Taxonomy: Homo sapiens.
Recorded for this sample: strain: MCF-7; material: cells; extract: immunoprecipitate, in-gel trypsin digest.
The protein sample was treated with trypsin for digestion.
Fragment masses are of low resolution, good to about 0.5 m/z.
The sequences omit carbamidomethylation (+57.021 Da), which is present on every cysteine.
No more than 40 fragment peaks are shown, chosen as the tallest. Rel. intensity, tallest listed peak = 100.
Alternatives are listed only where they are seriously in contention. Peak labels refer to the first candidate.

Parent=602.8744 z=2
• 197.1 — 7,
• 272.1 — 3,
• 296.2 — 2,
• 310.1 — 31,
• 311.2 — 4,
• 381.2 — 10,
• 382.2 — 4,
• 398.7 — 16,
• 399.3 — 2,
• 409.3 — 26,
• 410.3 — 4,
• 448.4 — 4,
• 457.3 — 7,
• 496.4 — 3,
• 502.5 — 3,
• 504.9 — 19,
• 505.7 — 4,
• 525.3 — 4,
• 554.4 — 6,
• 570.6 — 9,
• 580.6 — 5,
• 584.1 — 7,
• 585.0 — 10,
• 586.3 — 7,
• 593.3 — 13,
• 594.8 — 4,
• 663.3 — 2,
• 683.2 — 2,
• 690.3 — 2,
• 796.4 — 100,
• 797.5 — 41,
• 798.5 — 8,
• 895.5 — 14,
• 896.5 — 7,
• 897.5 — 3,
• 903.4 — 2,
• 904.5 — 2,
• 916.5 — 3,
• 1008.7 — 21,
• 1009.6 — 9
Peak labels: 272.1: y2, 457.3: y4, 796.4: y7, 398.7: y7^2, 895.5: y8, 448.4: y8^2, 1008.7: y9, 504.9: y9^2, 554.4: y10^2, 197.1: b2, 310.1: b3, 409.3: b4, 916.5: b9-NH3, 381.2: a4, 410.3: b4 isotope, 797.5: y7 isotope, 896.5: y8 isotope, 1009.6: y9 isotope
What it could be:
#1 PVIVPELGKPR [99%]
Modifications: none
Chemical formula: C56H97N15O14
Precursor mass error: +0.3 ppm
Matched intensity: 76%
Bonds covered: 6 of 10
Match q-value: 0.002
Taxon: Homo sapiens
Termini: one end was not made by the enzyme
Order taken from the database: P5-L7, G8-K9, P10-R11